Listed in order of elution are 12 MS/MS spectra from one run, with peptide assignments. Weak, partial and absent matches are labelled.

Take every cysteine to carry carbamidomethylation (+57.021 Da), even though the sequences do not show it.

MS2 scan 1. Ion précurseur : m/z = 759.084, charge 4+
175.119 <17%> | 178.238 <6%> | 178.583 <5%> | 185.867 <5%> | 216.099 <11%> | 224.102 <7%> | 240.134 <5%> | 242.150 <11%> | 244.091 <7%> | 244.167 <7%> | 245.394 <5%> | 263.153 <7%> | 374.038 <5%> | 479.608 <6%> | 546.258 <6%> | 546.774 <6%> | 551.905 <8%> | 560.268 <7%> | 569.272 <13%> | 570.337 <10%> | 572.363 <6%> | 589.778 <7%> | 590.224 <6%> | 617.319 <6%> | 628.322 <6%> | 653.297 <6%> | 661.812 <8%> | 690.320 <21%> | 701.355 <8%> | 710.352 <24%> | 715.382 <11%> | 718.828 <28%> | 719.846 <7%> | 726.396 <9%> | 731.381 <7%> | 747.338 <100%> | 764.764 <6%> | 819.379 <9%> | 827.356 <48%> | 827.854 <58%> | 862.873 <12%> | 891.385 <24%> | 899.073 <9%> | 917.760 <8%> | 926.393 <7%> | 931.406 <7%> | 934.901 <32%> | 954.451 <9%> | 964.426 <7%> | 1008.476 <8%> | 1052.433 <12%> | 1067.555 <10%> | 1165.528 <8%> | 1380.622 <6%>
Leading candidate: LQDS(ph)RSLDGLSGACGGGGSSSSGETGAGGGRR
Certainty: possible, 50%
Other candidates: LQDSRS(ph)LDGLSGACGGGGSSSSGETGAGGGRR (possible, 40%)
The doubt is over which residue is modified.
Interpreted peaks (best match): 747.338 -> y(18)++; 827.854 -> b(16)++; 827.356 -> y(19)++; 934.901 -> y(22)++; 718.828 -> y(17)++; 891.385 -> y(21)++; 690.320 -> y(16)++; 175.119 -> y(1)+; 862.873 -> y(20)++; 1052.433 -> b(9)+; 242.150 -> b(2)+; 216.099 -> internal-SGA; 1067.555 -> b(10)-H3PO4+; 954.451 -> b(9)-H3PO4+; 1165.528 -> b(10)+; 551.905 -> y(19)+++; 661.812 -> y(15)++; 926.393 -> y(22)-NH3++; 244.091 -> internal-QD; 589.778 -> y(13)++; 931.406 -> y(30)+++; 731.381 -> y(8)+; 1380.622 -> b(13)+; 653.297 -> y(15)-NH3++; 546.258 -> y(12)++

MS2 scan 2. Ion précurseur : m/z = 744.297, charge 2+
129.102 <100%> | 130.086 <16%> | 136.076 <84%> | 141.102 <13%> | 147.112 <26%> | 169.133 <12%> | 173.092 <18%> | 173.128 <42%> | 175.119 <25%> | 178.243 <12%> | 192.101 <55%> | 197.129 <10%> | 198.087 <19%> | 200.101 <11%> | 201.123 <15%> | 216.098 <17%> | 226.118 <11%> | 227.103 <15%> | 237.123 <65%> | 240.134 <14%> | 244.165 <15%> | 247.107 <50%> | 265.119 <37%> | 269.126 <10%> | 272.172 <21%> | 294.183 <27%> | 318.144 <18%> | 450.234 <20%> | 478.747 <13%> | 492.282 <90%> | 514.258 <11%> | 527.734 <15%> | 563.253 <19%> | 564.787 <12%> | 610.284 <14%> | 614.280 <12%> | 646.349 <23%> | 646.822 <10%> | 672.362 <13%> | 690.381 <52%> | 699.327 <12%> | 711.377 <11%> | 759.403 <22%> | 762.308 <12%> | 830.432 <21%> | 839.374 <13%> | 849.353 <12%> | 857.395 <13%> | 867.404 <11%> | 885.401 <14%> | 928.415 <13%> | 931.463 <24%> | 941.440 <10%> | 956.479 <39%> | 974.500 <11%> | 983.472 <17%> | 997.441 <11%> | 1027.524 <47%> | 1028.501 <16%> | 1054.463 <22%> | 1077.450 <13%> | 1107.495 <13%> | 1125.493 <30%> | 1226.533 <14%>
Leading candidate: YTAGS(ph)AS(ph)PTPTFK
Certainty: probable, 95%
Mods: phosphorylation on S5 and phosphorylation on S7
Monoisotopic mass: 1486.5782 Da
Share of listed intensity explained: 52%
Interpreted peaks: 129.102 -> y(1)-H2O+; 492.282 -> y(4)+; 136.076 -> imm. Y; 237.123 -> a(2)+; 690.381 -> y(6)+; 247.107 -> b(2)-H2O+; 265.119 -> b(2)+; 1125.493 -> y(11)-H3PO4+; 294.183 -> y(2)+; 147.112 -> y(1)+; 1054.463 -> y(10)-H3PO4+; 759.403 -> y(7)-H3PO4+; 830.432 -> y(8)-H3PO4+; 563.253 -> y(11)-H3PO4++; 318.144 -> b(3)-H2O+; 173.092 -> internal-TA; 130.086 -> y(1)-NH3+; 527.734 -> y(10)-H3PO4++; 1226.533 -> y(12)-H3PO4+; 672.362 -> y(6)-H2O+; 928.415 -> y(8)+; 839.374 -> y(7)-H2O+; 997.441 -> y(9)-H3PO4+

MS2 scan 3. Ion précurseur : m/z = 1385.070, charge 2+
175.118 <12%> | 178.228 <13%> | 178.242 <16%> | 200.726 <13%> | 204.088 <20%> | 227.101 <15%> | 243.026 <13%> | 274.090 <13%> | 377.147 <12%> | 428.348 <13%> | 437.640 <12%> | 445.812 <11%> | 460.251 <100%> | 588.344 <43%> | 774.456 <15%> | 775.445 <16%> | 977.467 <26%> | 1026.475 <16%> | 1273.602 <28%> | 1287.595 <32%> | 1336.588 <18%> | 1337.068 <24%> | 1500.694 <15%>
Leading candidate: GYSS(ph)PEPDIQDSSGS(ph)EAQSVKPSTR
Certainty: unlikely, 25%
Other candidates: GYSS(ph)PEPDIQDS(ph)SGSEAQSVKPSTR (unlikely, 20%); GYSS(ph)PEPDIQDSS(ph)GSEAQSVKPSTR (unlikely, 15%)
The doubt is over which residue is modified.
Interpreted peaks (best match): 460.251 -> y(4)+; 588.344 -> y(5)+; 774.456 -> y(7)+; 1500.694 -> y(14)+; 175.118 -> y(1)+; 377.147 -> b(4)-H3PO4+

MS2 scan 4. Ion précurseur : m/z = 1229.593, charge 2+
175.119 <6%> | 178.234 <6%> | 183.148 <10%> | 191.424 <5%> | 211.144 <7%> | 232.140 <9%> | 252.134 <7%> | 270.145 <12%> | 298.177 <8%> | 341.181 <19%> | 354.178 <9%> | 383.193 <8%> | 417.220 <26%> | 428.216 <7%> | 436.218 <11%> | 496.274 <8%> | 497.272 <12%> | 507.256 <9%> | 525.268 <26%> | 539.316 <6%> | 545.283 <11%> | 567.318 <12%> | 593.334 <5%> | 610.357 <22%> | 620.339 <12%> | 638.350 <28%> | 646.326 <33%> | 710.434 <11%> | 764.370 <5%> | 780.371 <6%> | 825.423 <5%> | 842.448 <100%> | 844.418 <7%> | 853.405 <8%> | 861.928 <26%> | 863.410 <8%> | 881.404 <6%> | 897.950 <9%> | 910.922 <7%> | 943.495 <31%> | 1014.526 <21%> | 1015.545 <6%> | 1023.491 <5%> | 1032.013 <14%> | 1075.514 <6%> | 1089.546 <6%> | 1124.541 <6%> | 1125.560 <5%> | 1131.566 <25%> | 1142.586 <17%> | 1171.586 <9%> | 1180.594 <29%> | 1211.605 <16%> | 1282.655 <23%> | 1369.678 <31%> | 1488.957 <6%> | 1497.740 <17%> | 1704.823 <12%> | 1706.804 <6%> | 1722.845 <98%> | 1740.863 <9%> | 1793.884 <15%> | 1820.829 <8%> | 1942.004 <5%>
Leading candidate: LPSPTAAPQQSAS(ph)QATPVTQGQGR
Certainty: confident, 98%
Mods: phosphorylation on S13
Monoisotopic mass: 2457.1649 Da
Share of listed intensity explained: 80%
Interpreted peaks: 842.448 -> y(8)+; 1722.845 -> y(17)-H3PO4+; 646.326 -> y(6)+; 1369.678 -> y(14)-H3PO4+; 943.495 -> y(9)+; 1180.594 -> precursor-H3PO4++; 638.350 -> b(7)+; 525.268 -> internal-PSPTAA; 417.220 -> y(4)+; 861.928 -> y(17)-H3PO4++; 1131.566 -> b(12)-H2O+; 1282.655 -> y(13)-H3PO4+; 610.357 -> a(7)+; 1014.526 -> y(10)+; 341.181 -> internal-PTAA; 1142.586 -> y(11)+; 1497.740 -> y(15)-H3PO4+; 1211.605 -> y(12)-H3PO4+; 1793.884 -> y(18)-H3PO4+; 1032.013 -> y(21)-H3PO4++; 620.339 -> b(7)-H2O+; 270.145 -> internal-PTA; 567.318 -> b(6)+; 545.283 -> y(5)+; 183.148 -> a(2)+; 354.178 -> internal-PQQ; 232.140 -> y(2)+; 298.177 -> b(3)+; 1820.829 -> y(17)+; 496.274 -> b(5)+; 383.193 -> internal-PSPT; 211.144 -> b(2)+; 910.922 -> y(17)++; 252.134 -> internal-PTA-H2O; 539.316 -> a(6)+; 175.119 -> y(1)+; 825.423 -> y(8)-NH3+; 1125.560 -> y(11)-NH3+

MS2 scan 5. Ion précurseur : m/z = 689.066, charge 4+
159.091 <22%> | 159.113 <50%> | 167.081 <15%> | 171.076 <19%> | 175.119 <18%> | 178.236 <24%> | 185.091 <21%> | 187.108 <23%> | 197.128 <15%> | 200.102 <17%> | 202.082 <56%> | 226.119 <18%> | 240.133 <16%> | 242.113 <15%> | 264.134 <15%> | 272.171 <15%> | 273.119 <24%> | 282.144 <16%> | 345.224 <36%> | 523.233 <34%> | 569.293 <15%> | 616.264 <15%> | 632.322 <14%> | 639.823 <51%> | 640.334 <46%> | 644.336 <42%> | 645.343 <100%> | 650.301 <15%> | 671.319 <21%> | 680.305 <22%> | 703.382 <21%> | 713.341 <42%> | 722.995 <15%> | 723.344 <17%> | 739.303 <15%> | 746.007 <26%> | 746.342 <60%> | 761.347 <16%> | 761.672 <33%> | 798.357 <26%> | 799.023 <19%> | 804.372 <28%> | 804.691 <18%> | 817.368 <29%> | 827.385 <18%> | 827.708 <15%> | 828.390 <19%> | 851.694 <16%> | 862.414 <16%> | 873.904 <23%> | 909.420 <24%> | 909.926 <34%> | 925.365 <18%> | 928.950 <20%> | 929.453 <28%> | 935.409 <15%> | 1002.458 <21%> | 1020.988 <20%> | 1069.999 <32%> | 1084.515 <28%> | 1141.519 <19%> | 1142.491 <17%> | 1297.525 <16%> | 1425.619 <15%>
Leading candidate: SGGAAQDYWALAHKEDKADTDTSCR
Certainty: probable, 90%
Mods: only the fixed ones
Monoisotopic mass: 2752.2147 Da
Share of listed intensity explained: 27%
Interpreted peaks: 202.082 -> b(3)+; 909.926 -> y(16)++ 13C; 523.233 -> y(4)+; 817.368 -> y(14)++; 273.119 -> b(4)+; 909.420 -> y(16)++; 873.904 -> y(15)++; 159.091 -> imm. W; 1002.458 -> y(17)++; 1141.519 -> y(19)++; 925.365 -> y(8)+; 175.119 -> y(1)+; 200.102 -> internal-GAA; 1297.525 -> y(11)+; 761.347 -> y(19)+++; 1425.619 -> y(12)+; 827.708 -> y(21)+++; 722.995 -> y(18)+++; 739.303 -> y(6)+

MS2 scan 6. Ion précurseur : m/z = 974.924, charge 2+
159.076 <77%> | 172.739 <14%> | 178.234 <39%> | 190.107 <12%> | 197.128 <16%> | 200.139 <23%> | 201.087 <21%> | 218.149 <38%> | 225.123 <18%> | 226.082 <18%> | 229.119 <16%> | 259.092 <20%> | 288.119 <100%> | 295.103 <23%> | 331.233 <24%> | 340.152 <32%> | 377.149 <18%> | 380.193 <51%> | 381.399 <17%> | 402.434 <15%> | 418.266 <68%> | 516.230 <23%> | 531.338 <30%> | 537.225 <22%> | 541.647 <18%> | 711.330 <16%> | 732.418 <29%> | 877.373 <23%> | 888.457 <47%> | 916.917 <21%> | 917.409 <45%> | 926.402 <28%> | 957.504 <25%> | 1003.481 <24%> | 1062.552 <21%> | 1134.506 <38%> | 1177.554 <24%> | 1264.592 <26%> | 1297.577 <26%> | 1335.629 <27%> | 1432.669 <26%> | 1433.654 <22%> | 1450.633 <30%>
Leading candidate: SAELDASDSS(ph)SSSNLSLAK
Certainty: unlikely, 25%
Other candidates: SAELDASDSSSS(ph)SNLSLAK (unlikely, 25%); SAELDASDSSS(ph)SSNLSLAK (unlikely, 20%); SAELDASDS(ph)SSSSNLSLAK (unlikely, 20%)
The doubt is over which residue is modified.
Interpreted peaks (best match): 288.119 -> b(3)+; 159.076 -> b(2)+; 418.266 -> y(4)+; 218.149 -> y(2)+; 732.418 -> y(7)+; 1335.629 -> y(14)-H3PO4+; 1264.592 -> y(13)-H3PO4+; 331.233 -> y(3)+; 1177.554 -> y(12)-H3PO4+; 200.139 -> y(2)-H2O+; 516.230 -> b(5)+; 1062.552 -> y(11)-H3PO4+

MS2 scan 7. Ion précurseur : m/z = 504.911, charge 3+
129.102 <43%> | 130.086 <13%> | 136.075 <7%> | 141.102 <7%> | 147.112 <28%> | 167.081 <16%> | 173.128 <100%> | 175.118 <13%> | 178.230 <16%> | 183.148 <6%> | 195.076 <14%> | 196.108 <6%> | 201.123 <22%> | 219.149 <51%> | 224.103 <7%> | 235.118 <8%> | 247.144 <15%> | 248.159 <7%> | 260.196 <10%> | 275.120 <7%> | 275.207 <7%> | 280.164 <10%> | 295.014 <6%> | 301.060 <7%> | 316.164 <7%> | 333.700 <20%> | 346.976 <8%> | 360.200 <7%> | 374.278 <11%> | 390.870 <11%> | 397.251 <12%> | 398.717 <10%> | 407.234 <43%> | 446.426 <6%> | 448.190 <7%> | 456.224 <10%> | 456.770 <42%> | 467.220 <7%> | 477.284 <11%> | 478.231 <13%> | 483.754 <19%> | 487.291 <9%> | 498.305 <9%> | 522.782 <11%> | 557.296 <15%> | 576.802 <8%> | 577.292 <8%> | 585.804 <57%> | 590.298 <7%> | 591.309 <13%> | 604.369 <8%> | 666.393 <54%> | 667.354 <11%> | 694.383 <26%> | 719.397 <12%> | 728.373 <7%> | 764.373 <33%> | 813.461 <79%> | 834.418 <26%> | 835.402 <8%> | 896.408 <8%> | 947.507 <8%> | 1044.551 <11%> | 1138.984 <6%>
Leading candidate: SLTS(ph)PLDDTEVKK
Certainty: probable, 95%
Mods: phosphorylation on S4
Monoisotopic mass: 1511.7120 Da
Share of listed intensity explained: 29%
Interpreted peaks: 173.128 -> a(2)+; 129.102 -> y(1)-H2O+; 147.112 -> y(1)+; 834.418 -> y(7)+; 201.123 -> b(2)+; 557.296 -> y(10)-H3PO4++; 130.086 -> y(1)-NH3+; 719.397 -> y(6)+; 522.782 -> y(9)++; 374.278 -> y(3)+; 1044.551 -> y(9)+; 947.507 -> y(8)+; 604.369 -> y(5)+; 360.200 -> y(6)++; 275.207 -> y(2)+

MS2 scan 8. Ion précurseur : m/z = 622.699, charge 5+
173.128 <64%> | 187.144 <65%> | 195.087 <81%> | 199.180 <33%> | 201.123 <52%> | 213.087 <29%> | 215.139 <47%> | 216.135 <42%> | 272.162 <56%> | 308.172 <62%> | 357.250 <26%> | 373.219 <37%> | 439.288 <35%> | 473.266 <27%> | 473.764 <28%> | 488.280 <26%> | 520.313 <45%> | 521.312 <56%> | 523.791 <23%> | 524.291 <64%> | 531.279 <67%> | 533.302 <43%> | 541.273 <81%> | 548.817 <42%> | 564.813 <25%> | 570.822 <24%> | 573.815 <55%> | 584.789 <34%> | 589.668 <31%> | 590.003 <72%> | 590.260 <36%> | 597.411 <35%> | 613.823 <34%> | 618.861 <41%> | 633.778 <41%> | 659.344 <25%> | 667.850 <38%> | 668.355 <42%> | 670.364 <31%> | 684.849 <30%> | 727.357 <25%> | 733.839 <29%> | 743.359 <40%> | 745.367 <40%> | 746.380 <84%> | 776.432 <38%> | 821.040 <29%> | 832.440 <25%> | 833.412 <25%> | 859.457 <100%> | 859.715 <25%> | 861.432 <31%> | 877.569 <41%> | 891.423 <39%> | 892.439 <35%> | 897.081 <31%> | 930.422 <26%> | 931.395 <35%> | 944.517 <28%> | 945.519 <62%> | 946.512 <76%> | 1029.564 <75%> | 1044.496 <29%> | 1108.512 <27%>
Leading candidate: GHLLLDSDERPS(ph)PEEEEGKQIHTGSLR
Certainty: possible, 45%
Other candidates: GHLLLDS(ph)DERPSPEEEEGKQIHTGSLR (possible, 45%)
The doubt is over which residue is modified.
Interpreted peaks (best match): 195.087 -> b(2)+; 308.172 -> b(3)+; 520.313 -> y(9)++; 533.302 -> y(5)+; 548.817 -> y(10)++; 897.081 -> y(23)+++; 670.364 -> y(6)+; 821.040 -> y(21)+++; 930.422 -> y(16)-NH3++; 859.715 -> b(22)+++; 833.412 -> b(8)-H2O+

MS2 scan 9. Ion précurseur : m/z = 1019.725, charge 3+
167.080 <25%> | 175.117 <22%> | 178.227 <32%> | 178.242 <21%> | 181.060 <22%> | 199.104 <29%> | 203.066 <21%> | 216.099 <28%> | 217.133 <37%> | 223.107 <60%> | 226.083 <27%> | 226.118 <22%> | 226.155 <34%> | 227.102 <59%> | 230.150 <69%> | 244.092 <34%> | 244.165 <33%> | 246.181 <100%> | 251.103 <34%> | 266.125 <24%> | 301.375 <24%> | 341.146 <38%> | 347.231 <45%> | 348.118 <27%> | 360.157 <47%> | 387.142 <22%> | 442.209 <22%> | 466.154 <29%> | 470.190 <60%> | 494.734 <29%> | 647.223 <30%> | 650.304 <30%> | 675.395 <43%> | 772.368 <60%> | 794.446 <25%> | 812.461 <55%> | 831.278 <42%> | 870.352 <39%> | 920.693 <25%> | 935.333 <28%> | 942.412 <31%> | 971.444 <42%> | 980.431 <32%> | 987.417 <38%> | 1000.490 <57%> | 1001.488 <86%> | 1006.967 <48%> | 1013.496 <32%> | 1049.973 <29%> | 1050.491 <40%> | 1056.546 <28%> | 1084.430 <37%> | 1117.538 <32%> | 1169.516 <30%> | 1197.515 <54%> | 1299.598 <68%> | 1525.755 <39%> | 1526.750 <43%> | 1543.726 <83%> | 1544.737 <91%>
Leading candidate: YSDTT(ph)DS(ph)DPENEPFDEDQHSQITKV
Certainty: unlikely, 30%
Other candidates: YSDT(ph)TDS(ph)DPENEPFDEDQHSQITKV (unlikely, 25%); YS(ph)DTTDS(ph)DPENEPFDEDQHSQITKV (unlikely, 10%); YSDT(ph)T(ph)DSDPENEPFDEDQHSQITKV (unlikely, 10%)
The doubt is over which residue is modified.
Interpreted peaks (best match): 246.181 -> y(2)+; 1544.737 -> y(13)+ 13C; 1543.726 -> y(13)+; 1299.598 -> y(11)+; 223.107 -> a(2)+; 772.368 -> y(13)++; 812.461 -> y(7)+; 1006.967 -> y(17)++; 360.157 -> internal-PFD; 347.231 -> y(3)+; 1526.750 -> y(13)-H2O+ 13C; 675.395 -> y(6)+; 1525.755 -> y(13)-H2O+; 341.146 -> internal-PEN; 251.103 -> b(2)+; 650.304 -> y(11)++; 348.118 -> b(3)-H2O+; 794.446 -> y(7)-H2O+

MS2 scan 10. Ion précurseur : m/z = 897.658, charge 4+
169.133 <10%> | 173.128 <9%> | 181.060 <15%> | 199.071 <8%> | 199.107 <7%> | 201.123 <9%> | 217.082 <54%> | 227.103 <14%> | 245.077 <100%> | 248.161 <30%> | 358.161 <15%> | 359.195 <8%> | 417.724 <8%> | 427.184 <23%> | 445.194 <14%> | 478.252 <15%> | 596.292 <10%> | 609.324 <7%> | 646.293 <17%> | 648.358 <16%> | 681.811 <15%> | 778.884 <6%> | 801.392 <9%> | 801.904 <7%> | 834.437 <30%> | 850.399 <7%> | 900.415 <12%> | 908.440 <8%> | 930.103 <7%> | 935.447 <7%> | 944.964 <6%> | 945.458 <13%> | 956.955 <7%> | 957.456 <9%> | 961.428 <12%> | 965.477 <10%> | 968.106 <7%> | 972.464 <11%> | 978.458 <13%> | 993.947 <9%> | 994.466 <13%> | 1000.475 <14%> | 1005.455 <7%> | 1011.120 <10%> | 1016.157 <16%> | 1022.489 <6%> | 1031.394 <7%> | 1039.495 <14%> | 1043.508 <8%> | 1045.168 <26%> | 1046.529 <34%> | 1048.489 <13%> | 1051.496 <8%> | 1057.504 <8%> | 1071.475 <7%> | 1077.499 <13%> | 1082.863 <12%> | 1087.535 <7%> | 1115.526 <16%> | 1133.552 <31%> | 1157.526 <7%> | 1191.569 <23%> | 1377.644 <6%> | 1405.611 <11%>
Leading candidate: DELSLEDSSRGESPVTADVSRGS(ph)PECVGLTETK
Certainty: likely, 80%
Other candidates: DELSLEDSSRGESPVTADVS(ph)RGSPECVGLTETK (unlikely, 10%)
The doubt is over which residue is modified.
Interpreted peaks (best match): 245.077 -> b(2)+; 217.082 -> a(2)+; 1133.552 -> y(10)+; 248.161 -> y(2)+; 427.184 -> b(4)-H2O+; 648.358 -> y(6)+; 478.252 -> y(4)+; 358.161 -> b(3)+; 445.194 -> b(4)+; 227.103 -> internal-PE; 1077.499 -> y(30)+++; 994.466 -> b(19)++; 945.458 -> y(18)-H3PO4++ 13C; 1048.489 -> y(29)+++; 900.415 -> y(25)+++; 1405.611 -> b(13)+; 993.947 -> y(18)++; 173.128 -> internal-LS-CO; 201.123 -> internal-LS; 359.195 -> y(3)-H2O+; 850.399 -> y(15)++; 199.107 -> internal-PE-CO; 944.964 -> y(18)-H3PO4++

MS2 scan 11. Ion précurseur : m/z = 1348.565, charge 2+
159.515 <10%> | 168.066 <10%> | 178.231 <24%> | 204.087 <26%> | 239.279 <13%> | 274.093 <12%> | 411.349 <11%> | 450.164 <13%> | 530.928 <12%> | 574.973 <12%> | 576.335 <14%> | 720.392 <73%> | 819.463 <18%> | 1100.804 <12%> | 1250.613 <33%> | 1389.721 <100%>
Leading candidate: SDDGLSTAS(ph)S(ph)PEPGTSDLVGSASSALK
Certainty: unlikely, 15%
Other candidates: SDDGLS(ph)TASS(ph)PEPGTSDLVGSASSALK (unlikely, 15%); S(ph)DDGLSTASS(ph)PEPGTSDLVGSASSALK (unlikely, 10%); SDDGLST(ph)ASS(ph)PEPGTSDLVGSASSALK (unlikely, 5%)
The doubt is over which residue is modified.
Interpreted peaks (best match): 1389.721 -> y(15)+; 720.392 -> y(8)+; 819.463 -> y(9)+; 576.335 -> y(6)+

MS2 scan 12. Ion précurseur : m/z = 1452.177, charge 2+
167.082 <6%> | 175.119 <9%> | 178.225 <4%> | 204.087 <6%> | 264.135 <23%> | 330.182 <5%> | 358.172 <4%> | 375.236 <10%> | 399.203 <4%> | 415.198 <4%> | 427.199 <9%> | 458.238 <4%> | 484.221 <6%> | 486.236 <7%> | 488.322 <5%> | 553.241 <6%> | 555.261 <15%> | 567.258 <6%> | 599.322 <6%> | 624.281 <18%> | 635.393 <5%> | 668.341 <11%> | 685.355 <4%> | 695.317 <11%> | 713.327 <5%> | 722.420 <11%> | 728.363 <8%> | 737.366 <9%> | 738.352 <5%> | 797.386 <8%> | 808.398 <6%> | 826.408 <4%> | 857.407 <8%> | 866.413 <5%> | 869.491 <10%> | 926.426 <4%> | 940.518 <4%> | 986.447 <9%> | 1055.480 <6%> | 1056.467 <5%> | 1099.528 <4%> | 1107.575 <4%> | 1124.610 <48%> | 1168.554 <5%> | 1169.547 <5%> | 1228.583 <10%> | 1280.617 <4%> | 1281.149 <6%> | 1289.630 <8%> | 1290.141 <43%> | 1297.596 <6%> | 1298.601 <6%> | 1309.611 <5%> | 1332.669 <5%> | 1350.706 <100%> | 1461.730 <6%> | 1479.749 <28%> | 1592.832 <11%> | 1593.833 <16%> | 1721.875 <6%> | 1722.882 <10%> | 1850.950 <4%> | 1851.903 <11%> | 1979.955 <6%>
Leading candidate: ASS(ph)PPYGALEEELEPEPSAFSFLSLR
Certainty: likely, 80%
Other candidates: AS(ph)SPPYGALEEELEPEPSAFSFLSLR (unlikely, 20%)
The doubt is over which residue is modified.
Interpreted peaks (best match): 1350.706 -> y(12)+; 1124.610 -> y(10)+; 1479.749 -> y(13)+; 1593.833 -> y(14)+ 13C; 1592.832 -> y(14)+; 722.420 -> y(6)+; 1722.882 -> y(15)+ 13C; 375.236 -> y(3)+; 869.491 -> y(7)+; 175.119 -> y(1)+; 1289.630 -> y(23)++; 486.236 -> internal-PPYGA; 599.322 -> internal-PPYGAL; 1979.955 -> y(17)+; 1721.875 -> y(15)+; 1461.730 -> y(13)-H2O+; 1281.149 -> y(23)-NH3++; 713.327 -> b(8)-H3PO4+; 635.393 -> y(5)+; 488.322 -> y(4)+; 1280.617 -> y(23)-H2O++; 1107.575 -> y(10)-NH3+; 415.198 -> internal-PPYG; 940.518 -> y(8)+; 826.408 -> b(9)-H3PO4+; 1850.950 -> y(16)+

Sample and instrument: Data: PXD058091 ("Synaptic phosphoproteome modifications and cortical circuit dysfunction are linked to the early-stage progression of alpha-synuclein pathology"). Species: Mus musculus. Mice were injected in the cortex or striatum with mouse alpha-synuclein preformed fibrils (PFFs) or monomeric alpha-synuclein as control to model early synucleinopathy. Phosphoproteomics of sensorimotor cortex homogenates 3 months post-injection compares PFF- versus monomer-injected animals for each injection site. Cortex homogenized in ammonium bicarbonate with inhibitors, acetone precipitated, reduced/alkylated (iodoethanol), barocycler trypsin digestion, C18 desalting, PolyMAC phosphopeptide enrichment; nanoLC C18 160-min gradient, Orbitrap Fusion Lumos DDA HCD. Protease used: trypsin. Instrument used: Orbitrap Fusion Lumos. Fragmentation used: HCD.